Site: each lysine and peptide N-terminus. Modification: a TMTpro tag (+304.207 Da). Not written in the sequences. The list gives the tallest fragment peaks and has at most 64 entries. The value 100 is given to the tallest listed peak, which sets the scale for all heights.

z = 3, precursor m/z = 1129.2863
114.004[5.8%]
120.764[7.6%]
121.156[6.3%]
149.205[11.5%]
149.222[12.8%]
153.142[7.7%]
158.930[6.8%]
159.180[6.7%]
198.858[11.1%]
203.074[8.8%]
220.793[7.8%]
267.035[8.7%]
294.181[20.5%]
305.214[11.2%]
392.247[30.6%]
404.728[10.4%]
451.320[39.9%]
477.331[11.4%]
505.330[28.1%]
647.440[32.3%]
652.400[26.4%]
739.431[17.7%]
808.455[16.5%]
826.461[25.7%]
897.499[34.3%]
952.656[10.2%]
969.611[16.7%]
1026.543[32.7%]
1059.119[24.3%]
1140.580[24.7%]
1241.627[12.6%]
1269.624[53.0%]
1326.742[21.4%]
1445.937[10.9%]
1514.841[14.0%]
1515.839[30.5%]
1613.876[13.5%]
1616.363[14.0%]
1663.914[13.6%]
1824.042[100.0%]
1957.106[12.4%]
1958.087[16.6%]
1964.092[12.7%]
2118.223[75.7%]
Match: SLFSSAENEPPVPLVGNW[Dioxidation]RPPQPVK (prob. 85%)
Elemental formula: C142[13C]14H243N35[15N]4O44
Bond coverage: 14 of 24
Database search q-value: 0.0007
Protein match: Carbonic anhydrase 3 (Ca3, P16015)
Protein positions: 227-251
Order not shown by the fragments: P10-V12, P13-V15, G16-R19, P20-Q22, P23-V24
Ion assignments:
294.181: int PPV
305.214: intact tag
392.247: b1+
451.320: y1+
477.331: a2+
505.330: b2+
647.440: y3+
652.400: b3+
739.431: b4+
808.455: b5-H2O+
826.461: b5+
897.499: b6+
969.611: y6+
1026.543: b7+
1059.119: y16++
1140.580: b8+
1241.627: a9+
1269.624: b9+
1326.742: y8-NH3+
1514.841: y10+
1824.042: y13+

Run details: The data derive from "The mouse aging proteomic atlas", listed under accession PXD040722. Sample organism: Mus musculus. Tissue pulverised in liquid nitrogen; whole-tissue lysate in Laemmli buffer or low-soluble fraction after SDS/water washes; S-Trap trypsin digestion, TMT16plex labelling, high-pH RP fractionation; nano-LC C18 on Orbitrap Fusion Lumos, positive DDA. Sample details: strain: C57BL/6J; genotype: wild type; mixed in run: ages 6, 15, 24 and 30 months. Enzyme used for proteolysis: trypsin. The spectra were recorded on Orbitrap Fusion Lumos.